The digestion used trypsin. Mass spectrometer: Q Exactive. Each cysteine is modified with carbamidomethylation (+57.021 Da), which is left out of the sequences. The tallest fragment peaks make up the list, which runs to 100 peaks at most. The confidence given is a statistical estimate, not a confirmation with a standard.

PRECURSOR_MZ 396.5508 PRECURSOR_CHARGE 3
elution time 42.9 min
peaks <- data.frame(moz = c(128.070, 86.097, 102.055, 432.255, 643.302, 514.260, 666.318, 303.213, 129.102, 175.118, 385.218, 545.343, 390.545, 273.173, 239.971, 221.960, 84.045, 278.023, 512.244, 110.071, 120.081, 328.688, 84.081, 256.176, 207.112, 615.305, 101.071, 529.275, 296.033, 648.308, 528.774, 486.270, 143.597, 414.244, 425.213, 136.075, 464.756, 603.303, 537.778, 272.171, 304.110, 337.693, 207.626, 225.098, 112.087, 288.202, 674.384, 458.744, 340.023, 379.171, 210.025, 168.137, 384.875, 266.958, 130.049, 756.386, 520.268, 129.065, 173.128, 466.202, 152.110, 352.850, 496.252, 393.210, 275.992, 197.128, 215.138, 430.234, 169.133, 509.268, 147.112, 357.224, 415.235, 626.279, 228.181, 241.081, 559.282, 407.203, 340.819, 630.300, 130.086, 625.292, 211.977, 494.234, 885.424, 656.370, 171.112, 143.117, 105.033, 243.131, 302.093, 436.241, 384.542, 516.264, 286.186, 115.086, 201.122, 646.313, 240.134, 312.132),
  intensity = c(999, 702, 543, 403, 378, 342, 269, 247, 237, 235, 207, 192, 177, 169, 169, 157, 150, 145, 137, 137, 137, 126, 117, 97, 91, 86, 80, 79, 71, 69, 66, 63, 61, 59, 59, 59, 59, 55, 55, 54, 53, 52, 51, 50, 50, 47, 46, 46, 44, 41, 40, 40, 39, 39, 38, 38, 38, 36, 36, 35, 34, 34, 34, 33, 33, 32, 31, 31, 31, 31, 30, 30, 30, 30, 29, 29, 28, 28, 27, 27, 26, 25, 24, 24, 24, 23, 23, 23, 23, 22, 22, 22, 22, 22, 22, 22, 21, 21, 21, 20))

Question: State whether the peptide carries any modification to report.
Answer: Nope.

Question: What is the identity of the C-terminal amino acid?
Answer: Arginine, R.

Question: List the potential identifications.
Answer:
1) RVEEELEKR: 99%

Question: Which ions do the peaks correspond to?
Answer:
84.045 → imm E-H2O
84.081 → imm K-NH3
86.097 → imm L/I
102.055 → imm E
112.087 → imm R-NH3
120.081 → b2-NH3^2+
143.597 → y2-NH3^2+
152.110 → y2^2+
175.118 → y1
207.626 → y3-H2O^2+
215.138 → int(EL-CO)
228.181 → a2
243.131 → int(EL)
256.176 → b2
273.173 → y4^2+
286.186 → y2-NH3
303.213 → y2
328.688 → y5-H2O^2+
337.693 → y5^2+
357.224 → a3
385.218 → b3
390.545 → p-H2O^3+
393.210 → y6-H2O^2+
414.244 → y3-H2O
432.255 → y3
496.252 → b4-H2O
514.260 → b4
545.343 → y4
615.305 → a5
625.292 → b5-H2O
626.279 → b5-NH3
643.302 → b5
656.370 → y5-H2O
674.384 → y5
756.386 → b6
885.424 → b7

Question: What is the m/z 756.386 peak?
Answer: m/z 756.386 is due to b6, that is, the first 6 residues (RVEEEL), charge 1+.

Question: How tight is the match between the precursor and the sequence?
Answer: Expected m/z 396.5508; deviation 0.0 ppm.

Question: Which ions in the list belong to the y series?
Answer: y1, y2, y3, y4 and y5.